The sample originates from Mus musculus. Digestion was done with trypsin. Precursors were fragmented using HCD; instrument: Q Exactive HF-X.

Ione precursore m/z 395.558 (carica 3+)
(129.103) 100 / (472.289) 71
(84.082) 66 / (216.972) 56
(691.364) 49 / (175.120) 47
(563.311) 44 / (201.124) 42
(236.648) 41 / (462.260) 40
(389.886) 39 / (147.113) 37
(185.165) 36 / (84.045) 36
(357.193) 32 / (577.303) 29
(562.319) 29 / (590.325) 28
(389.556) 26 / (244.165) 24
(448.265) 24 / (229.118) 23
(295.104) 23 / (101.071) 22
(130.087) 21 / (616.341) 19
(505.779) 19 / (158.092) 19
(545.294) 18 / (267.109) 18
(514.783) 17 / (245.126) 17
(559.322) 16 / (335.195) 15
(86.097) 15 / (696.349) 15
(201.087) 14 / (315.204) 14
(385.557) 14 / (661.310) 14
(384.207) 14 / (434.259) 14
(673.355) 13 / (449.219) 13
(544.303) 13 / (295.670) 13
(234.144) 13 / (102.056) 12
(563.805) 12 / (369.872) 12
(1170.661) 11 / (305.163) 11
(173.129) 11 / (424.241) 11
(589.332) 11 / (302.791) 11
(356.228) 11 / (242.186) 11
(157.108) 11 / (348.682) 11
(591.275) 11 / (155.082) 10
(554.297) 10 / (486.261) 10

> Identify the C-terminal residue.
R = arginine.

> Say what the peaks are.
175.120 y1 | 472.289 y4 | 236.648 y4 2+ | 559.322 y5 | 616.341 y6 | 514.783 y9 2+ | 157.108 b2 2+ | 357.193 b6 2+ | 462.260 b8 2+ | 505.779 b9 2+ | 158.092 y1-NH3 | 245.126 y2-NH3 | 424.241 b3-NH3 | 305.163 b5-NH3 2+ | 696.349 b6-NH3 | 348.682 b6-NH3 2+ | 389.556 precursor-H2O 3+ | 389.886 precursor-NH3 3+ | 84.045 Imm-Q-NH3 | 86.097 Imm-L/I | 101.071 Imm-Q

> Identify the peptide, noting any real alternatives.
RRQQGSPLSR
Confidence: almost certain, 99%
Also possible: none close

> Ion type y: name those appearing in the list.
y1, y4, y5, y6 and y9.

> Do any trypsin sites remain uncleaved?
Yes, 2; the enzyme did not cut after R1 and R2.

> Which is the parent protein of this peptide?
ARF GTPase-activating protein GIT2 (Git2, Q9JLQ2), residues 354 to 363.

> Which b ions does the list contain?
b2, b6, b8 and b9.